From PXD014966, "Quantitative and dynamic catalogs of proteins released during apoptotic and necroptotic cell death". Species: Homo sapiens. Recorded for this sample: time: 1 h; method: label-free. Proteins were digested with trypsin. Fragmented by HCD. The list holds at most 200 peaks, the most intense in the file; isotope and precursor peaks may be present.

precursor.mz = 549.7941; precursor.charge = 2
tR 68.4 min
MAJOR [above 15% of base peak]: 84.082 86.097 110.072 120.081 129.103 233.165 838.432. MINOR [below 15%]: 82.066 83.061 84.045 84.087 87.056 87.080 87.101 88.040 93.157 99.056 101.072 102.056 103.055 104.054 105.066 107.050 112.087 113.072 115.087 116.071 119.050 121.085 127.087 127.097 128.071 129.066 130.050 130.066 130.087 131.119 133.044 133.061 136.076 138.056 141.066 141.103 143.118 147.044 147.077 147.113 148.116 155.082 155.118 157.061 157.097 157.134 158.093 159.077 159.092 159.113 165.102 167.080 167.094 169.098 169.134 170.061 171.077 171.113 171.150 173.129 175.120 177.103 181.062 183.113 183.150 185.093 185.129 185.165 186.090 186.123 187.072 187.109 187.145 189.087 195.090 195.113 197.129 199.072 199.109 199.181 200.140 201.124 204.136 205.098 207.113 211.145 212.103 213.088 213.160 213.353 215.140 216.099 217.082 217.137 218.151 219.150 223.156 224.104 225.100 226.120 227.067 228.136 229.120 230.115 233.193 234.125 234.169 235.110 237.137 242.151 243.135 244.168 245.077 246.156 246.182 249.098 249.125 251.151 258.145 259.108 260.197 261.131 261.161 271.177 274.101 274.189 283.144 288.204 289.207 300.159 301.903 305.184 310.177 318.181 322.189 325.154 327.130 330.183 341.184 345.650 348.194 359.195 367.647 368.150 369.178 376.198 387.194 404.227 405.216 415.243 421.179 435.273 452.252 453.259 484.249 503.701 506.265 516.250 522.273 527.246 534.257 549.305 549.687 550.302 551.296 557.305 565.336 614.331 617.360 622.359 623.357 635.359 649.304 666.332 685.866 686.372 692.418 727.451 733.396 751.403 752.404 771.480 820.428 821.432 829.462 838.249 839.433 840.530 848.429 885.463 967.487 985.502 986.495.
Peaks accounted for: 147.113 y1 +K, 218.151 y2 +A, 305.184 y3 +S, 452.252 y4 +F, 565.336 y5 +L, 622.359 y6 +G, 751.403 y7 +E, 838.432 y8 +S, 985.502 y9 +F, 261.161 b2 +LF, 348.194 b3 +S, 534.257 b5 +EG, 129.103 y1-H2O, 130.087 y1-NH3, 200.140 y2-H2O, 201.124 y2-NH3, 733.396 y7-H2O, 820.428 y8-H2O, 967.487 y9-H2O, 484.249 y9-H2O++, 330.183 b3-H2O, 516.250 b5-H2O, 233.165 a2, 506.265 a5, 141.066 internal SA-H2O, 143.118 internal GL-CO, 159.077 internal SA, 171.113 internal GL, 187.072 internal EG, 189.087 internal SE-CO, 199.072 internal SE-H2O, 207.113 internal FS-CO, 217.082 internal SE, 235.110 internal FS, 300.159 internal EGL, 318.181 internal GLF, 405.216 internal GLFS, 84.045 Imm-E-H2O, 84.082 Imm-K-NH3, 86.097 Imm-L/I, 102.056 Imm-E, 120.081 Imm-F, 87.101 Imm-L/I isotope, 121.085 Imm-F isotope, 148.116 y1 isotope, 234.169 a2 isotope, 453.259 y4 isotope, 623.357 y6 isotope, 752.404 y7 isotope, 821.432 y8-H2O isotope, 839.433 y8 isotope
Call: LFSEGLFSAK (confidence 0.99)
Elemental formula: C52H79N11O15 | Calculated mass: 1097.5757 Da | Bond coverage: 9 of 9 | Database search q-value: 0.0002 | From protein: GTPase-activating protein and VPS9 domain-containing protein 1 (GAPVD1, Q14C86) | Protein positions: 184-193 | Protein's organism: Homo sapiens | Neutral mass: 1097.574 Da | Order not fixed by the main ion series: none